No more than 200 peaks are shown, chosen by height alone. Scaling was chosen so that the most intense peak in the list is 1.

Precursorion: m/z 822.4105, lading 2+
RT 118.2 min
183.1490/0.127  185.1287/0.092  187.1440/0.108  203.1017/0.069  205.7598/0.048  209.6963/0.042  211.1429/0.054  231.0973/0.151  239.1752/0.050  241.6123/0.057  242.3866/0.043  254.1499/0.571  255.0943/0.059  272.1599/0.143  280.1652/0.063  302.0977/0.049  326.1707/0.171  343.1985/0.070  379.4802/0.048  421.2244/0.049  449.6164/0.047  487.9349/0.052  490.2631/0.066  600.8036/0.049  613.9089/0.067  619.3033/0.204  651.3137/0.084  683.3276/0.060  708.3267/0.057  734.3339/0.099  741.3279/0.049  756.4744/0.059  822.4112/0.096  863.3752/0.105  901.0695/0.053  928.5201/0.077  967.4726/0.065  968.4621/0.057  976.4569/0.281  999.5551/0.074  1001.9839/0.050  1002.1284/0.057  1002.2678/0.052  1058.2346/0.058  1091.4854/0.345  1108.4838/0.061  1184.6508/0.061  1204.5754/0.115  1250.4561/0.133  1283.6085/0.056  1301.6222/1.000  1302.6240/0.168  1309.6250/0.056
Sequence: GTLAPLDLEDESVER
How sure: secure
Not ruled out: nothing close
Precursor mass error: +0.9 ppm
Share of listed intensity explained: 65%
Backbone bonds with an ion: 9 of 14
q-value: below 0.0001
Source protein: Iron-sulfur cluster-binding protein (CT2146, Q8KAL0)
Protein positions: 258-272
Organism: Chlorobaculum tepidum
Measured neutral mass: 1642.806 Da
Residues the ladder does not order: G1-L3, S12-R15
Assignments:
* 490.26 = y4
* 619.30 = y5
* 734.33 = y6
* 863.38 = y7
* 976.46 = y8
* 1091.49 = y9
* 1204.58 = y10
* 1301.62 = y11
* 651.31 = y11++
* 272.16 = b3
* 343.20 = b4
* 1283.61 = y11-H2O
* 254.15 = b3-H2O
* 822.41 = precursor++
* 183.15 = PL-CO internal
* 185.13 = LA internal
* 211.14 = PL internal
* 326.17 = PLD internal
* 683.33 = PLDLED internal
* 1302.62 = y11 iso1

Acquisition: The specimen is from Chlorobaculum tepidum TLS. Sample conditions: material: whole cell lysate; time: 40 hours post incubation. The enzyme used for digestion was trypsin. The experiment used HCD for fragmentation.